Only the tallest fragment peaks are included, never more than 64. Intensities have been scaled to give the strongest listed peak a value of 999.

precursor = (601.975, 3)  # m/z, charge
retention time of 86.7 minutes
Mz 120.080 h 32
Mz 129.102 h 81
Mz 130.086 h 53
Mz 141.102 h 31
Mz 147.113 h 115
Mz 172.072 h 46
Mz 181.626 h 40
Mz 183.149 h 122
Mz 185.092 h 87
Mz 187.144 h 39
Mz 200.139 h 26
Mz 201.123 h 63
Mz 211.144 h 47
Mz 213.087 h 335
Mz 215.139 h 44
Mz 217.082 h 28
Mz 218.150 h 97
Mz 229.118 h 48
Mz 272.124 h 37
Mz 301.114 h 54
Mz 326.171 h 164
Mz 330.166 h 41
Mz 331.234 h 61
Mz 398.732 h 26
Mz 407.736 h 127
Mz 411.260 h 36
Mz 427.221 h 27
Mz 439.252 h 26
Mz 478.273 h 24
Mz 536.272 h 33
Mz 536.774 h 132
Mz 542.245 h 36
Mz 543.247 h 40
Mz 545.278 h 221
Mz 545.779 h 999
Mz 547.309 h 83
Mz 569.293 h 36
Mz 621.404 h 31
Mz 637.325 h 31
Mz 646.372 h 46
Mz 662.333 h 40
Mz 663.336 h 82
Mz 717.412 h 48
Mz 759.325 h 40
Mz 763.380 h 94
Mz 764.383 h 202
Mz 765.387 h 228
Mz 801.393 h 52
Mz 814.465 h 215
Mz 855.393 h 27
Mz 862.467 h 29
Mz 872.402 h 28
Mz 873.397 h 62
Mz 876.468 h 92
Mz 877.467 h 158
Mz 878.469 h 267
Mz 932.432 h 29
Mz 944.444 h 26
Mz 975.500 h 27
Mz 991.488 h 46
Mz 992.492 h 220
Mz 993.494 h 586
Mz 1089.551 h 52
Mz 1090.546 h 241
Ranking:
1) GNEIGFGSEVPATVEAVK, strong, 85%
2) something else, very weak, 15%
Chemical formula: C79H126N20O28
Monoisotopic mass: 1802.9050 Da
Share of listed intensity explained: 13%
Bonds covered: 6 of 17
Neutral mass: 1802.903 Da
Specificity: one end was not made by the enzyme
Residues the ladder does not order: G1-N2, I4-V10, T13-V17
Peak assignments: 120.08: F immonium; 129.10: y1-H2O; 130.09: y1-NH3; 147.11: y1; 172.07: b2; 301.11: b3; 398.73: y8-H2O^2+; 407.74: y8^2+; 646.37: y6; 717.41: y7; 814.47: y8

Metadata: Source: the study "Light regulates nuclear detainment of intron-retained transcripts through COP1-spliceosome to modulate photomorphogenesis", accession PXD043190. Sampled organism(s): Arabidopsis thaliana. Sample conditions: genotype: DCS1 overexpression (YFP tag); treatment: immunoprecipitation bait DCS1 (YFP tag). The peptides come from proteins digested with trypsin. Recorded with HCD fragmentation (instrument: Orbitrap Fusion).